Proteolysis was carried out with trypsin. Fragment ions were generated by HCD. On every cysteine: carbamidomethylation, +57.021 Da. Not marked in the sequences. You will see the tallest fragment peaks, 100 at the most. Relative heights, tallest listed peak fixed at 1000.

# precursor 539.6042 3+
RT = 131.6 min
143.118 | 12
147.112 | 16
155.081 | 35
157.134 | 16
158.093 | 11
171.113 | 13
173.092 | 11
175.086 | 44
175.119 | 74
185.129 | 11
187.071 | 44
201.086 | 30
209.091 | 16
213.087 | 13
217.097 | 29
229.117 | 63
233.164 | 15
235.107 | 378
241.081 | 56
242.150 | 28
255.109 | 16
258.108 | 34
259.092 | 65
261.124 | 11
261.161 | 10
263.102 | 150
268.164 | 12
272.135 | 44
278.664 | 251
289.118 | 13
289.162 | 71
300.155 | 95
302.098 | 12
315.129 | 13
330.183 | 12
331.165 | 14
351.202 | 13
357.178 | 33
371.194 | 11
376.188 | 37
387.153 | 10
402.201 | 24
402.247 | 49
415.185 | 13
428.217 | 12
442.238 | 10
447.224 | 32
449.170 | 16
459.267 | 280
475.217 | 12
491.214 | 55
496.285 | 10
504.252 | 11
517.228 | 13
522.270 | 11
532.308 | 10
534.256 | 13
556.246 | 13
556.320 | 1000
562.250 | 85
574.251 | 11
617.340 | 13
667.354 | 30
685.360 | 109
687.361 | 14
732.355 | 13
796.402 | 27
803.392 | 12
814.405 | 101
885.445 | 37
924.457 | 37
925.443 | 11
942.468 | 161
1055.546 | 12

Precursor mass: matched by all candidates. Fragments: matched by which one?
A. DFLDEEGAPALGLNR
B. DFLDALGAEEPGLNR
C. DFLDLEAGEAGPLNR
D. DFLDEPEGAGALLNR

(B)
Compare the matched b and y ions: 7 for A, 17 for B, 8 for C and 6 for D.

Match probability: 0.99
Interpreted peaks:
m/z 175.119: y1
m/z 289.162: y2
m/z 402.247: y3
m/z 459.267: y4
m/z 556.320: y5
m/z 278.664: y5++
m/z 685.360: y6
m/z 814.405: y7
m/z 885.445: y8
m/z 942.468: y9
m/z 1055.546: y10
m/z 263.102: b2
m/z 376.188: b3
m/z 491.214: b4
m/z 562.250: b5
m/z 732.355: b7
m/z 803.392: b8
m/z 158.093: y1-NH3
m/z 272.135: y2-NH3
m/z 442.238: y4-NH3
m/z 667.354: y6-H2O
m/z 796.402: y7-H2O
m/z 924.457: y9-H2O
m/z 925.443: y9-NH3
m/z 235.107: a2
m/z 534.256: a5
m/z 143.118: internal-LG-CO
m/z 155.081: internal-PG
m/z 157.134: internal-AL-CO
m/z 171.113: internal-LG
m/z 173.092: internal-AE-CO
m/z 185.129: internal-AL
m/z 187.071: internal-DA
m/z 201.086: internal-AE
m/z 229.117: internal-LD
m/z 233.164: internal-FL-CO
m/z 241.081: internal-EE-H2O
m/z 242.150: internal-ALG
m/z 258.108: internal-GAE
m/z 259.092: internal-EE
m/z 261.161: internal-FL
m/z 268.164: internal-PGL
m/z 300.155: internal-LDA
m/z 357.178: internal-DALG
m/z 371.194: internal-LGAE
m/z 387.153: internal-GAEE
m/z 447.224: internal-FLDA